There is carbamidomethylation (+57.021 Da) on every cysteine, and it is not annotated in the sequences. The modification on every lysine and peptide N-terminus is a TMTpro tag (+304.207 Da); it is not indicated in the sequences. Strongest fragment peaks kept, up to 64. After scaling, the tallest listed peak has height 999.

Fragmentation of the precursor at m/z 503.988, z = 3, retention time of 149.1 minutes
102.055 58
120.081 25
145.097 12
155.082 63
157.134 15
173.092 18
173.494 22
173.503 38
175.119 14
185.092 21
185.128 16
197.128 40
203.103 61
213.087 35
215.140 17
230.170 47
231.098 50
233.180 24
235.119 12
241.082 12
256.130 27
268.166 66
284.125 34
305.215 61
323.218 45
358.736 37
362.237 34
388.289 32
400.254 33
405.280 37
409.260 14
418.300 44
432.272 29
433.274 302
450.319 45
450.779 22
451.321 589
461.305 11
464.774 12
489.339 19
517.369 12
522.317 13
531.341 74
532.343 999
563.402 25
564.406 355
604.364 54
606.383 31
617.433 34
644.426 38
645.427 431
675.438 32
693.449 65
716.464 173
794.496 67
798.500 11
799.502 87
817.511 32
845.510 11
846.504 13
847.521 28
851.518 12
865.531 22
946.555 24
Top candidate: GAVIATELK [0.99]
Modified residues: only the fixed ones | Calculated monoisotopic mass: 1508.9423 Da | Matched intensity: 78% | Bonds covered: 8 of 8 | Measured neutral mass: 1508.942 Da | Order not fixed by the main ion series: none
Explained peaks:
b3	532.34
y1	451.32
b4	645.43
y2	564.41
b2	433.27
b5	716.46
b6-H2O	799.50
y4	794.50
y3	693.45
int(AT-H2O)	155.08
intact tag	305.22
int(TE-CO)	203.10
Imm-E	102.06
int(TE)	231.10
a2	405.28
int(TE-H2O)	213.09
b1	362.24
a4	617.43
b6	817.51
y3-H2O	675.44
y5-H2O	847.52
b7	946.56
y5	865.53
int(AT)	173.09
int(IA)	185.13
int(IA-CO)	157.13
int(AT-CO)	145.10

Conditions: Species sampled: Mus musculus. Proteolysis: trypsin. Acquisition details: instrument Orbitrap Fusion, fragmentation HCD.